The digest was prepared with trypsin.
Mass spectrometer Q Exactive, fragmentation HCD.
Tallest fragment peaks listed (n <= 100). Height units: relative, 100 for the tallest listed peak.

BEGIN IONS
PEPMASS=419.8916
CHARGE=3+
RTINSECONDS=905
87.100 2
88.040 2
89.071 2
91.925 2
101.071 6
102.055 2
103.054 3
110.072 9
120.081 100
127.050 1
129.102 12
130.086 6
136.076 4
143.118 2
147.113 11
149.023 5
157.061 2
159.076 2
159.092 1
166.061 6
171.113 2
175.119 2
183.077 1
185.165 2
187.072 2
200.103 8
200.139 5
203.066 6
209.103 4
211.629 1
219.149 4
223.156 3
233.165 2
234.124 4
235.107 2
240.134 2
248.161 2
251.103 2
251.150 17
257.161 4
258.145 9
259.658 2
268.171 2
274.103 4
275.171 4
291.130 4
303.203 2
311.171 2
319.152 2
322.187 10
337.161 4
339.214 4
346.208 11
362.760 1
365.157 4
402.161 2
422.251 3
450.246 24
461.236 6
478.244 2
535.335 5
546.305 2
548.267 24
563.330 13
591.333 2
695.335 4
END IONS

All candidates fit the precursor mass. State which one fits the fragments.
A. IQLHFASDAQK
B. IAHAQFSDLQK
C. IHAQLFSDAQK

C

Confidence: 0.99
Fragment annotation: 88.040 = immonium D, 101.071 = immonium Q, 110.072 = immonium H, 120.081 = immonium F, 129.102 = y1-H2O, 130.086 = y1-NH3, 147.113 = y1, 159.076 = internal-DA-CO, 187.072 = internal-DA, 200.103 = internal-AQ, 203.066 = internal-SD, 209.103 = internal-HA, 223.156 = a2, 235.107 = internal-FS, 251.150 = b2, 257.161 = y2-H2O, 258.145 = y2-NH3, 274.103 = internal-SDA, 275.171 = y2, 322.187 = b3, 337.161 = internal-HAQ, 346.208 = y3, 402.161 = internal-SDAQ, 422.251 = a4, 450.246 = b4, 461.236 = y4, 535.335 = a5, 546.305 = b5-NH3, 548.267 = y5, 563.330 = b5, 695.335 = y6